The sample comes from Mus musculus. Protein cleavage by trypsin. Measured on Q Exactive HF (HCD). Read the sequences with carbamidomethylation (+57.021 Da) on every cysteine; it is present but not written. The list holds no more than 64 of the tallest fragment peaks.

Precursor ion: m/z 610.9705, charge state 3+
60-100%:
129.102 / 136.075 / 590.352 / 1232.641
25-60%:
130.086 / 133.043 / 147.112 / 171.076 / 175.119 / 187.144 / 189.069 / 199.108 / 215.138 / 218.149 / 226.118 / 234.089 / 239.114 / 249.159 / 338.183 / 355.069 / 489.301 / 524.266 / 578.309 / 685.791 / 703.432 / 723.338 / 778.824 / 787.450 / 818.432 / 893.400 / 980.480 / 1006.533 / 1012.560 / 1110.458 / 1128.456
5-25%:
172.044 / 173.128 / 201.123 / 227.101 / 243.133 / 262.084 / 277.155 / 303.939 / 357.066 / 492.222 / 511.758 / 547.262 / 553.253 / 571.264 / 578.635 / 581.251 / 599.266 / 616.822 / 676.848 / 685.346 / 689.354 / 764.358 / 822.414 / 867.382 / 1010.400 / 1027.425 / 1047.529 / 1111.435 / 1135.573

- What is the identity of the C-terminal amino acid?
  Lysine, symbol K.

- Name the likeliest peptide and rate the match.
  CTVTHPESDTLTGTIAK
ID confidence: high
Next best: none

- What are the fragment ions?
  y6 590.352, y1-H2O 129.102, y12 1232.641, y1 147.112, y8-NH3 787.450, a2 234.089, y2 218.149, y5 489.301, y10 1006.533, b10-H2O 1110.458, a1 133.043, y7 703.432, y1-NH3 130.086, b10 1128.456, int(VTH) 338.183, b5-H2O 581.251, y11 1135.573, b5 599.266, b2 262.084, y2-NH3 201.123, b9 1027.425, y13²⁺ 685.346, a5 571.264, y13-NH3²⁺ 676.848, y12²⁺ 616.822